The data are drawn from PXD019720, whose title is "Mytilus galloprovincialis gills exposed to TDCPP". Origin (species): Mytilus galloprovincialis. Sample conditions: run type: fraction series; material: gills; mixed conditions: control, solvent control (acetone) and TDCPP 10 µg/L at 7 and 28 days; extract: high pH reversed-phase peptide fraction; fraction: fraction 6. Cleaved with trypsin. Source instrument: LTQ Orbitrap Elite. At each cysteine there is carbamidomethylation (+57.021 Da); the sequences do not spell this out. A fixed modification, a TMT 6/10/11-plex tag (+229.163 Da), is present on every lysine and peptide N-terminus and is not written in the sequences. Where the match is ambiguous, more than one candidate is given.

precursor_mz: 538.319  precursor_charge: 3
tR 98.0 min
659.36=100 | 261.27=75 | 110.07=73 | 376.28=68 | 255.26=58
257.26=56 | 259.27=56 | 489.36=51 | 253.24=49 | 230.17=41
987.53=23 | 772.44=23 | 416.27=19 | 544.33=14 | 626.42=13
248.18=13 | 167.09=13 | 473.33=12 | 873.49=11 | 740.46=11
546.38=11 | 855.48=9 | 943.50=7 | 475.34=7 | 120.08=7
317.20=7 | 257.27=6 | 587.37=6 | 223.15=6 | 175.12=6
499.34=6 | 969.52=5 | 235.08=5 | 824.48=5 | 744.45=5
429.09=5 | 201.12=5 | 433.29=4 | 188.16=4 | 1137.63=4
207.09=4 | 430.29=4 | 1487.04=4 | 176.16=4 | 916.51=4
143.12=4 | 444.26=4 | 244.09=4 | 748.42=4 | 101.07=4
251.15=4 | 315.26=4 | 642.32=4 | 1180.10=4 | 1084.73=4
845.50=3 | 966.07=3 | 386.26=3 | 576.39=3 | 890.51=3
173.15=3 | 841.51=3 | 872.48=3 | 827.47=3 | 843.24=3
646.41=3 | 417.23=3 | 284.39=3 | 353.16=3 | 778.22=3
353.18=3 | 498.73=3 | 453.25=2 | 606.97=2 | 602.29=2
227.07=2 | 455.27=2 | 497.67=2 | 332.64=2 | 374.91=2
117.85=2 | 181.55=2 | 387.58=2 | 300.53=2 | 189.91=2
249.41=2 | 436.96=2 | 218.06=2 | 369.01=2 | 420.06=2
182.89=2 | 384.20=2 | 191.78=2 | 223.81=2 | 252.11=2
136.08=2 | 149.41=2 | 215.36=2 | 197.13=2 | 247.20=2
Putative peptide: SVQDLTNHIK (confidence 99%)
Theoretical neutral mass: 1611.9350 Da
Intensity explained: 47%
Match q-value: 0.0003
Source protein: Golgin subfamily B member 1 (MGAL_10B045670, A0A8B6HSS0)
Taxon: Mytilus galloprovincialis
Observed mass: 1611.935 Da
Order taken from the database: none
Matched peaks:
- 659.36: b(4)
- 110.07: immonium H
- 376.28: y(1)
- 489.36: y(2)
- 230.17: intact tag
- 987.53: b(7)
- 772.44: b(5)
- 416.27: b(2)
- 544.33: b(3)
- 626.42: y(3)
- 873.49: b(6)
- 740.46: y(4)
- 855.48: b(6)-H2O
- 317.20: b(1)
- 223.15: internal-HI-CO
- 969.52: b(7)-H2O
- 824.48: y(5)-NH3
- 744.45: a(5)
- 244.09: internal-QD
- 101.07: immonium Q
- 251.15: internal-HI
- 845.50: a(6)
- 841.51: y(5)
- 353.16: internal-TNH
- 252.11: internal-NH